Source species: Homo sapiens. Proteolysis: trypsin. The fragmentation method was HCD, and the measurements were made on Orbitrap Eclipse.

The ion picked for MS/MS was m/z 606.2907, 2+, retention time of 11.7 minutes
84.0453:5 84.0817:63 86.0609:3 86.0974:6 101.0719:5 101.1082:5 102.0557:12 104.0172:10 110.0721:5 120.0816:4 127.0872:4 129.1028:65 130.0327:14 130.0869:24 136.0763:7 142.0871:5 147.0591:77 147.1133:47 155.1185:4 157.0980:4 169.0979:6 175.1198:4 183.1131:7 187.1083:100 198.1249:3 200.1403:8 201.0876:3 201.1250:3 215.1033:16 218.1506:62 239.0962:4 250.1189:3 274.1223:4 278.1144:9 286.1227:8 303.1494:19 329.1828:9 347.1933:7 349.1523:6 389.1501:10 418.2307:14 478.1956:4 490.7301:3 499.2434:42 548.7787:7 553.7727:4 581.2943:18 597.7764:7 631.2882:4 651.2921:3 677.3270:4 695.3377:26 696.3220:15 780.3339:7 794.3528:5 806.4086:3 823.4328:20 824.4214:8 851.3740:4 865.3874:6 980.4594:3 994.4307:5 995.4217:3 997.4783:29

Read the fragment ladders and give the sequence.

The 2+ precursor at m/z 606.2907 corresponds to a neutral mass of 1210.567 Da.

y series | from C-terminus | start H2O + H+ (19.018):
y1 147.1133: +128.0955 = K
y2 218.1506: +71.0373 = A
y3 347.1933: +129.0427 = E
y4 418.2307: +71.0374 = A
y5 581.2943: +163.0636 = Y
y6 695.3377: +114.0434 = N
y7 823.4328: +128.0951 = K
y 997.4783: +174.0455 = a mass that would fit S + S
Gap between the last y ion and the whole peptide (MH+): 214.10 = possibly D + V

b series, N-terminal residue first, counted from a proton (1.007):
b2 215.1033: +214.0960 = possibly D + V
b 389.1501: +174.0468 = a mass that would fit S + S
b 631.2882: +242.1381 = possibly E + L/I, or K + N
b 794.3528: +163.0646 = Y
b 865.3874: +71.0346 = A
b 994.4307: +129.0433 = E
Whole peptide (MH+, less water) minus the last b ion: 199.13 = possibly A + K

These singly charged ions give only part of the sequence: [214.0960][174.0468]KNYAEAK.

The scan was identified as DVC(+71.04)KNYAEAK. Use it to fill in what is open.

214.0960 = DV (calculated 214.095)
174.0468 = C(+71.04) (calculated 174.046)
Whole peptide: calculated 1210.565 Da, measured 1210.567.

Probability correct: 0.90
Fragment ions: {"147.1133": "y1", "218.1506": "y2", "347.1933": "y3", "418.2307": "y4", "581.2943": "y5", "695.3377": "y6", "823.4328": "y7", "997.4783": "y8", "499.2434": "y8^2+", "548.7787": "y9^2+", "215.1033": "b2", "389.1501": "b3", "631.2882": "b5", "794.3528": "b6", "865.3874": "b7", "994.4307": "b8", "129.1028": "y1-H2O", "130.0869": "y1-NH3", "200.1403": "y2-H2O", "201.1250": "y2-NH3", "329.1828": "y3-H2O", "677.3270": "y6-H2O", "806.4086": "y7-NH3", "980.4594": "y8-NH3", "490.7301": "y8-NH3^2+", "187.1083": "a2", "597.7764": "precursor-NH3^2+", "201.0876": "int AE", "250.1189": "int NY-CO", "274.1223": "int VC(+71.04)", "278.1144": "int NY", "303.1494": "int C(+71.04)K", "349.1523": "int NYA", "478.1956": "int NYAE", "84.0453": "immonium E-H2O", "84.0817": "immonium K-NH3", "101.1082": "immonium K", "102.0557": "immonium E", "136.0763": "immonium Y"}